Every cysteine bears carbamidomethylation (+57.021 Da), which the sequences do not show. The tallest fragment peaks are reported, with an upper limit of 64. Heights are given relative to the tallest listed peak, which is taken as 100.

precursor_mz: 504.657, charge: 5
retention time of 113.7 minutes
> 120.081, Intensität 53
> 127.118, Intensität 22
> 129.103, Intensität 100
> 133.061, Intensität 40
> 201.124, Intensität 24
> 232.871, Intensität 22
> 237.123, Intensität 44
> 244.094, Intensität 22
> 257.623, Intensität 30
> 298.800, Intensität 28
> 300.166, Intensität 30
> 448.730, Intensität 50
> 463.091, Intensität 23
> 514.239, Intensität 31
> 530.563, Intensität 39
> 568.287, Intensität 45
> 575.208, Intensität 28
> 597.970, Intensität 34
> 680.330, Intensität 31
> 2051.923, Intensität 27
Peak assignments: 237.123 y2 +FA, 680.330 y6, 597.970 y15(3+), 244.094 b2 +DQ, 514.239 b4 +NR, 257.623 b4(2+), 120.081 imm(F)
Matches:
- DQNRLTPEDIERMIKDAEKFA - highly likely, 90%
Elemental formula: C107H175N31O37S | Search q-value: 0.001 | Neutral mass: 2518.249 Da

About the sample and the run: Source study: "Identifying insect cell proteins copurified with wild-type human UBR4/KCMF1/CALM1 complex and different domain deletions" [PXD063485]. Organism(s): Trichoplusia ni. Experimental condition: strain: High Five cells; material: purified recombinant human UBR4/KCMF1/CALM1 complex with copurified insect proteins; extract: HisTrap affinity and size-exclusion purification. Proteolysis was carried out with Asp-N. How were the spectra acquired? On Orbitrap Exploris 480, using HCD.